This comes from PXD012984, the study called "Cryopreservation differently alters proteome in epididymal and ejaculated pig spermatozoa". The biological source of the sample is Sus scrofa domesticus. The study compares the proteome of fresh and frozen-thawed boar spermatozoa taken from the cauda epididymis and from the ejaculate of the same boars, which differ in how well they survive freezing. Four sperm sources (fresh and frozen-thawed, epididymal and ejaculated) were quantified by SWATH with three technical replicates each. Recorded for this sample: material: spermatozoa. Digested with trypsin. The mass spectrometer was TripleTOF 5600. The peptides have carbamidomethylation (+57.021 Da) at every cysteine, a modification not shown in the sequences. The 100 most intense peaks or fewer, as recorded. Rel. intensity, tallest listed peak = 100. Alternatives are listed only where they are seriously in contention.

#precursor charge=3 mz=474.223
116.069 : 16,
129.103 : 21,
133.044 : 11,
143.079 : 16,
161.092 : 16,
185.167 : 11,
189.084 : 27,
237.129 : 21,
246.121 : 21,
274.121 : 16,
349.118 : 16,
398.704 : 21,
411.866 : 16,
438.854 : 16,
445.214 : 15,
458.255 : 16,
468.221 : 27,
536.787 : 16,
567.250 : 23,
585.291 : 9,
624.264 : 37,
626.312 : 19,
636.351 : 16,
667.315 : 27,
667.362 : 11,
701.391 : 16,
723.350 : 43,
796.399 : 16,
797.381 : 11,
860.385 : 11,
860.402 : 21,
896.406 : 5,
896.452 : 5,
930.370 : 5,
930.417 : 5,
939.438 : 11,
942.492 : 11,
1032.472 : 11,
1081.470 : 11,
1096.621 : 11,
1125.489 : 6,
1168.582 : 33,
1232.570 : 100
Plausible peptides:
* STCLVHVGGDTM[Oxidation]K 0.99
Modified residues: oxidation on M12
Elemental formula: C57H97N17O21S2
Calculated monoisotopic mass: 1419.6486 Da
Bonds covered: 6 of 12
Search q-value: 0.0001
Precursor neutral mass: 1419.647 Da
Stretches of unproven order: L4-V5, H6-V7, G9-K13
Annotated peaks:
* 567.250 = y5
* 624.264 = y6
* 860.385 = y8
* 536.787 = y10²⁺
* 1232.570 = y11
* 667.315 = y12²⁺
* 445.214 = y12³⁺
* 189.084 = b2
* 349.118 = b3
* 797.381 = b7
* 129.103 = y1-H2O
* 796.399 = y8-CH4SO
* 1168.582 = y11-CH4SO
* 161.092 = a2
* 468.221 = parent-H2O³⁺
* 133.044 = imm(C(cam))